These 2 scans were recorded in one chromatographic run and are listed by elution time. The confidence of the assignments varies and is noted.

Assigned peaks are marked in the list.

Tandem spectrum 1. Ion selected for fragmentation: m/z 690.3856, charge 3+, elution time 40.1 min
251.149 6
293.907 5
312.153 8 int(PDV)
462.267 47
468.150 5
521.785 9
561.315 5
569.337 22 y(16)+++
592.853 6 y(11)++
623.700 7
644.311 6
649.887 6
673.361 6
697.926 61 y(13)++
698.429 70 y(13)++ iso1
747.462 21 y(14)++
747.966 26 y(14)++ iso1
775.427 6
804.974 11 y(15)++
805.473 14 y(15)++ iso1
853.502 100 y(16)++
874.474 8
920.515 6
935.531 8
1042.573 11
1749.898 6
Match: EAYPDVPIILGGIEASLRR
Confidence: 90%
Precursor mass error: +1.6 ppm

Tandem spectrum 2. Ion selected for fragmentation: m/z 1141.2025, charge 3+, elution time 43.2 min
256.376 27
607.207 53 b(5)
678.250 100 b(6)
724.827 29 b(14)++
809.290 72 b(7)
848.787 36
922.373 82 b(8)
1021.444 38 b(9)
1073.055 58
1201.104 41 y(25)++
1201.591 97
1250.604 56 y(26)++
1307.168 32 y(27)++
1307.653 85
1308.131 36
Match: [Gln->pyro-Glu]-QHNEDAMLVDAALGLYVVADGMGGHAAGEVASNR
Confidence: 60%

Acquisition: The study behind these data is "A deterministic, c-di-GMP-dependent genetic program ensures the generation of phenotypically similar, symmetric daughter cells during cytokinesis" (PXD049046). The material is from Myxococcus xanthus. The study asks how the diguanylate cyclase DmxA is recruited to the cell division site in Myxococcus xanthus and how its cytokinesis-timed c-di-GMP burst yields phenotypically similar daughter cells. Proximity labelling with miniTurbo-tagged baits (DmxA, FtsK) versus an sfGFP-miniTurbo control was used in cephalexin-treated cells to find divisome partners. Experimental condition: material: cells; treatment: biotin 100 µM and cephalexin 35 µg/ml; time: 4 h; medium: 1% CTT liquid medium; extract: streptavidin enrichment of biotinylated proteins, on-bead tryptic digest. The digesting enzyme was trypsin. Instrument: Orbitrap Exploris 480 (fragmentation by HCD).